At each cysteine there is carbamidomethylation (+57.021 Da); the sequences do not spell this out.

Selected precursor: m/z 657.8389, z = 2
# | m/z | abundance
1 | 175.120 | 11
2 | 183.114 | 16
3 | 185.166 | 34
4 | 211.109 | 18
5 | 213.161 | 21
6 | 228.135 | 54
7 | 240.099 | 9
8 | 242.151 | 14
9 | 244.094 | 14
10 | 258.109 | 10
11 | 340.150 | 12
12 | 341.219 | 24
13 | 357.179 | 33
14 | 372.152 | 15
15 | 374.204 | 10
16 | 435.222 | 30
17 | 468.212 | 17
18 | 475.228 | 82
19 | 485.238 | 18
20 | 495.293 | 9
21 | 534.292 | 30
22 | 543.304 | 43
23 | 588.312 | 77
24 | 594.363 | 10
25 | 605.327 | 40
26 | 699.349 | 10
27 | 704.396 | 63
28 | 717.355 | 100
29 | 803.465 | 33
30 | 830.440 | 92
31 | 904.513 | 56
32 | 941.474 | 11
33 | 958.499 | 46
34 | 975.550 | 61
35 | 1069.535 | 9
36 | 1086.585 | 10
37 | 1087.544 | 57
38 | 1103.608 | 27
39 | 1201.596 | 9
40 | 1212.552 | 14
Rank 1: LNEQLELGNER
Match confidence: 99%
Precursor error: +4.3 ppm | Intensity explained: 58% | Bonds covered: 8 of 10 | Source protein: Dual specificity protein phosphatase 6 (DUSP6, Q16828) | Location: 23-33 | Stretches of unproven order: G8-E10
Assigned peaks: y1+ = 175.120, b2-NH3+ = 211.109, b2+ = 228.135, internal EQ-H2O = 240.099, internal QL = 242.151, internal NE = 244.094, internal EQ = 258.109, b3-NH3+ = 340.150, b3+ = 357.179, internal NEQ = 372.152, b4-NH3+ = 468.212, y4+ = 475.228, b4+ = 485.238, y5+ = 588.312, y6-H2O+ = 699.349, y6+ = 717.355, y7+ = 830.440, y8-NH3+ = 941.474, y8+ = 958.499, y9-H2O+ = 1069.535, y9+ = 1087.544, y10+ = 1201.596

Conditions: Organism of origin: Homo sapiens. Fragmentation type: HCD.